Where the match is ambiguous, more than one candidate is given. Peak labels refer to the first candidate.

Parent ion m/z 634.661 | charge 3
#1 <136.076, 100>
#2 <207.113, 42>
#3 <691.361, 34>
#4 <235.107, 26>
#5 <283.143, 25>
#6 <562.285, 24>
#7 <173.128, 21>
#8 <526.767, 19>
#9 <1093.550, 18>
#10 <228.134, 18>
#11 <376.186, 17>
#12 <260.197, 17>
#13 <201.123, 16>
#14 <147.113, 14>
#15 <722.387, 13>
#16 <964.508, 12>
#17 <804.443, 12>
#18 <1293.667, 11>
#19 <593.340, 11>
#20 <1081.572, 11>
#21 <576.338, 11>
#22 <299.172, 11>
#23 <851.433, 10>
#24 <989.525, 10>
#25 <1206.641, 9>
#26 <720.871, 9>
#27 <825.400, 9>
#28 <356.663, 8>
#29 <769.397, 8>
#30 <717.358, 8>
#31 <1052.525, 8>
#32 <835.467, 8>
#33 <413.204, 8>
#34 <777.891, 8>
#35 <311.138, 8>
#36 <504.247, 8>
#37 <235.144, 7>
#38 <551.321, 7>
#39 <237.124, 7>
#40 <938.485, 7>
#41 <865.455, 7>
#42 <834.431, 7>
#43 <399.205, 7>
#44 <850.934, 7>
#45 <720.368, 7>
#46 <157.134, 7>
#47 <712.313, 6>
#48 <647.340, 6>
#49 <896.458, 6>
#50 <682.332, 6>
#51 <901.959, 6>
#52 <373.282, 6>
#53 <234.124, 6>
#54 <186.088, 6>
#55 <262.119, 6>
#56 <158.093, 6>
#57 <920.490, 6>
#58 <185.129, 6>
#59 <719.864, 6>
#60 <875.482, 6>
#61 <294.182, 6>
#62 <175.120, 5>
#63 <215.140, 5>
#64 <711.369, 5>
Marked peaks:
147.113 y1
294.182 y2
593.340 y5
722.387 y6
835.467 y7
964.508 y8
1093.550 y9
1206.641 y10
1293.667 y11
647.340 y11^2+
720.871 y12^2+
777.891 y13^2+
834.431 y14^2+
235.107 b2
207.113 a2
299.172 internal-ALN
136.076 immonium Y
Candidate: YALNFSIEEIEGNKFK - 99%
Modified residues: none
Monoisotopic mass: 1900.9571 Da
Matched intensity: 40%
Bond coverage: 12 of 15
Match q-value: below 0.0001

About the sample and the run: Sample species: Maribacter sp. MAR_2009_72. Recorded for this sample: strain: MAR_2009_72 (DSM 29384); material: cells; medium: HaHa_100V with 0.3 g/L casamino acids; treatment: galactose; dose: 2 g/L; time: harvest at OD600 0.25. Peptides were produced with trypsin as the protease. Recorded with HCD fragmentation (instrument: Q Exactive HF).